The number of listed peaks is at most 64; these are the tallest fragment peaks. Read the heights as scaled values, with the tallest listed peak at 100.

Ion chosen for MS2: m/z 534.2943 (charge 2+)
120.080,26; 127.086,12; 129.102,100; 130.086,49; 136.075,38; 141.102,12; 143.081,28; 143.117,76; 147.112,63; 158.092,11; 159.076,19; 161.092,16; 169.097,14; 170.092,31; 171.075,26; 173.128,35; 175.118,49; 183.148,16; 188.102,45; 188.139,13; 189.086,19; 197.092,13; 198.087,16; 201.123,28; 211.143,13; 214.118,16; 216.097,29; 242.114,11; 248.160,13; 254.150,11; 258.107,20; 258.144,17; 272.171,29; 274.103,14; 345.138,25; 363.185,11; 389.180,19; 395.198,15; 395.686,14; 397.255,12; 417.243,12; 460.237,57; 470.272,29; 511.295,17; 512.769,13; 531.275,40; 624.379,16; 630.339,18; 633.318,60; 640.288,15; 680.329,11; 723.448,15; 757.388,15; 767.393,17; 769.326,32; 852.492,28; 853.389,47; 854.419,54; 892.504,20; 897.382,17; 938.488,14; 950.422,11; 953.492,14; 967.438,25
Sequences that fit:
#1 (+57.02)-SAEVINHLK, 70%
#2 other, 30%
Ions assigned: {"y1": 147.112, "y3": 397.255, "y4": 511.295, "y5": 624.379, "y6": 723.448, "y7": 852.492, "b2": 216.097, "b3": 345.138, "y1-H2O": 129.102, "y1-NH3": 130.086, "b2-H2O": 198.087, "a2": 188.102}

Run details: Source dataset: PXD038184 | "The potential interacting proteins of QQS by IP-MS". Species: Arabidopsis thaliana. The protease here was trypsin. Mass spectrometer: LTQ. Fragmentation method: HCD.